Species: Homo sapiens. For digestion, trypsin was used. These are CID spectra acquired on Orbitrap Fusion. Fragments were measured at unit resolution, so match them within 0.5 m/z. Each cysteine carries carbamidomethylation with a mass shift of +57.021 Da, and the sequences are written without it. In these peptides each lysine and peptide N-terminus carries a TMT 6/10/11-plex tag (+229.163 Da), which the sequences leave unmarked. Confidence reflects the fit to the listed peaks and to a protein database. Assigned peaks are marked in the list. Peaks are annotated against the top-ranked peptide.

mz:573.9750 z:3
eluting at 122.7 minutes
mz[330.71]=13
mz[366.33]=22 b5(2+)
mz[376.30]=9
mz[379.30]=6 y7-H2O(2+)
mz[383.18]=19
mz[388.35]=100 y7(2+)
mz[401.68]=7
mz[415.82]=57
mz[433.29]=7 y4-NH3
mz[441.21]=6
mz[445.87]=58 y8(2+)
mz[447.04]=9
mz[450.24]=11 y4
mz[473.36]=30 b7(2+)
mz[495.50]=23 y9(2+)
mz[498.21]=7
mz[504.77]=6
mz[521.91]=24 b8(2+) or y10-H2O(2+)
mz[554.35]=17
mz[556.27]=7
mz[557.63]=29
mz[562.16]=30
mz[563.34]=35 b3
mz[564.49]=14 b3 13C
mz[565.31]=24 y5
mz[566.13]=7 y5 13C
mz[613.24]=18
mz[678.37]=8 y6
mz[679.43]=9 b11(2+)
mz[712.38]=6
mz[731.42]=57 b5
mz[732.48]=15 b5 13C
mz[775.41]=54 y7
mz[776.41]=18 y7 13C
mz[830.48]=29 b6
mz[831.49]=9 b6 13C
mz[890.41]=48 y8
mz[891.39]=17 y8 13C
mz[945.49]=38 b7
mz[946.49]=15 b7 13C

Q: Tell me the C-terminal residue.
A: R (arginine).

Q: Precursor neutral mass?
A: In daltons, 1718.903, from (m/z − 1.00728) × 3.

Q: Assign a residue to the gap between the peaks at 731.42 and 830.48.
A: Observed 99.06, residue mass 99.07, matched to valine (V).

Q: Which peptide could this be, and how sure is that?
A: GIYPAVDPLDSTSR
Conf.: 0.99
Lower-ranked matches: -

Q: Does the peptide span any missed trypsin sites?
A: Missed sites: 0.

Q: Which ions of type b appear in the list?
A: b3, b5, b6, b7 and b11.